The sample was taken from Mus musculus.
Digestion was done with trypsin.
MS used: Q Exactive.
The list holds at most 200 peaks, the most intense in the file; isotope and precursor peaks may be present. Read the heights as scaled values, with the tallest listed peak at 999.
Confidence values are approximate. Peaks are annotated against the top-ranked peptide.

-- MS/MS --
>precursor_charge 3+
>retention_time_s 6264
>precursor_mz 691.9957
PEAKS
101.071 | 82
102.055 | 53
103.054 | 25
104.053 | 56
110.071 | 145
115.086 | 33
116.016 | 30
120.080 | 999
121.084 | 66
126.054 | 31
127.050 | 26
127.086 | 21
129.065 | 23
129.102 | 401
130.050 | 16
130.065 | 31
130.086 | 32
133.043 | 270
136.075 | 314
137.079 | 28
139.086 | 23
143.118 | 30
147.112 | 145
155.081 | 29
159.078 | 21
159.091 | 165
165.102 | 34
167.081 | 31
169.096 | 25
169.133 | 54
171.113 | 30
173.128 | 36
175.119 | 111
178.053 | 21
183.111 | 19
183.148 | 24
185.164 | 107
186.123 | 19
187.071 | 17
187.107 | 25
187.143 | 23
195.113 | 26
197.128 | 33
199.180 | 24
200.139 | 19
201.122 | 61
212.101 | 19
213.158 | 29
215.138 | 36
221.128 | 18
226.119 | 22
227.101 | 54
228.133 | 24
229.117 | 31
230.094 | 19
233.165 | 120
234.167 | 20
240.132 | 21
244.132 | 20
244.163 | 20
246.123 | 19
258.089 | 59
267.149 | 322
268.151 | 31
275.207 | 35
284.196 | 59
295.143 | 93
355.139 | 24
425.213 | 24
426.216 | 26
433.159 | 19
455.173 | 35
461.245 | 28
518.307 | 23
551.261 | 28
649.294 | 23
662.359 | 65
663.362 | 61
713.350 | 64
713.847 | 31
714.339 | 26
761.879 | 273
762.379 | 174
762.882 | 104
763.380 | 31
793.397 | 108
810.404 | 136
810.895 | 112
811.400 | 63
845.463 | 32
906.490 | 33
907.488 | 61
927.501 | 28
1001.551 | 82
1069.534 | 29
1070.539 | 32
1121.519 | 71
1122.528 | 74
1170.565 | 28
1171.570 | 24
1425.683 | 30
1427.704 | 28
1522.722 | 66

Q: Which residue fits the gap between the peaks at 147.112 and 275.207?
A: The residue mass of lysine (K) is 128.095, which matches the gap of 128.095.

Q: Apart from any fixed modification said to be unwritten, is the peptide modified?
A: Yes: carbamidomethylation on C3 and carbamidomethylation on C7.

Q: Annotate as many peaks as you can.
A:
y1	147.112
y2	275.207
y4	518.307
y6	662.359
y7	793.397
y8	906.490
y12	1425.683
y12++	713.350
y13++	761.879
y14++	810.404
b2	295.143
b3	455.173
y1-H2O	129.102
y1-NH3	130.086
a2	267.149
internal-PP	195.113
internal-C[Carbamidomethyl]P-CO	230.094
internal-C[Carbamidomethyl]P	258.089
internal-C[Carbamidomethyl]PP	355.139
internal-PPPC[Carbamidomethyl]V	551.261
imm(M)	104.053
imm(F)	120.080
imm(C(cam))	133.043
imm(Y)	136.075
imm(W)	159.091
imm(F) isotope	121.084
imm(Y) isotope	137.079
a2 isotope	268.151
y12++ isotope	713.847
y13++ isotope	762.379
y13++ 2nd isotope	762.882
y13++ 3rd isotope	763.380

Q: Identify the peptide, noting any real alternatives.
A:
1) FFC[Carbamidomethyl]PPPC[Carbamidomethyl]VYLMGSGWKK, probability 0.99

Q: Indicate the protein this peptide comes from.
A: Recombining binding protein suppressor of hairless (Rbpj, P31266), residues 92 to 108.

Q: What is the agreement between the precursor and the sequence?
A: Calc. m/z 691.9964, error -1.1 ppm.

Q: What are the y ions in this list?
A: y1, y2, y4, y6, y7, y8, y12, y13 and y14.